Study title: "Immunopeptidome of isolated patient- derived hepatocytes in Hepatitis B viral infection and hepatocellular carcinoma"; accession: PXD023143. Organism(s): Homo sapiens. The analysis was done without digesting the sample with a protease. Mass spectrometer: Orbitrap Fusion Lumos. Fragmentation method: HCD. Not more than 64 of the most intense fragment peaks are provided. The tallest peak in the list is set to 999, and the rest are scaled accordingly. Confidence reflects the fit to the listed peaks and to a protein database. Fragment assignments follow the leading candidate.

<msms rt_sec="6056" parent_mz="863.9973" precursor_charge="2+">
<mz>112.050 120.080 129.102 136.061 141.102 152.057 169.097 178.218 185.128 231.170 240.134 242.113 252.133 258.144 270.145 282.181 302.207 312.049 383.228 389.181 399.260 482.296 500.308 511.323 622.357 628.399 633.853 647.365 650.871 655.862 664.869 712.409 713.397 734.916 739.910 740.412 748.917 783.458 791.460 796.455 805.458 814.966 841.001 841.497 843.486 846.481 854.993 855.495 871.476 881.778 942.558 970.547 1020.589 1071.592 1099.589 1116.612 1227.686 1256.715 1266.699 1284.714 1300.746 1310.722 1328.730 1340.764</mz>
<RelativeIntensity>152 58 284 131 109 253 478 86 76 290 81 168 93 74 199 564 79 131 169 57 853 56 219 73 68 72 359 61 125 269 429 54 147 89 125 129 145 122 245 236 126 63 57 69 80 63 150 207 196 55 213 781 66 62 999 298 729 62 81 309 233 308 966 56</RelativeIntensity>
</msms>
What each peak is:
120.080: imm(F)
141.102: int PA-CO
169.097: int PA
185.128: int AL
231.170: y2
240.134: int EK-H2O
242.113: b2
252.133: int TPA-H2O
258.144: int EK
270.145: int TPA
282.181: int PAL
302.207: y3
383.228: int TPAL
389.181: b3
399.260: y4
482.296: y5-H2O
500.308: y5
628.399: y6
655.862: b11-H2O++
664.869: b11++
713.397: b12++
739.910: b13-H2O++
740.412: y7-NH3
748.917: b13++
796.455: b14-H2O++
805.458: b14++
843.486: a7
854.993: p-H2O++
855.495: p-H2O++ isotope
871.476: b7
942.558: a8
970.547: b8
1071.592: a9
1099.589: b9
1227.686: b10
1310.722: b11-H2O
1328.730: b11
Possible sequences:
1) (ac)-AQFVRNLVEKTPALV	very high
Cleavages seen: 10 of 14; Species: Homo sapiens; Precursor neutral mass: 1725.980 Da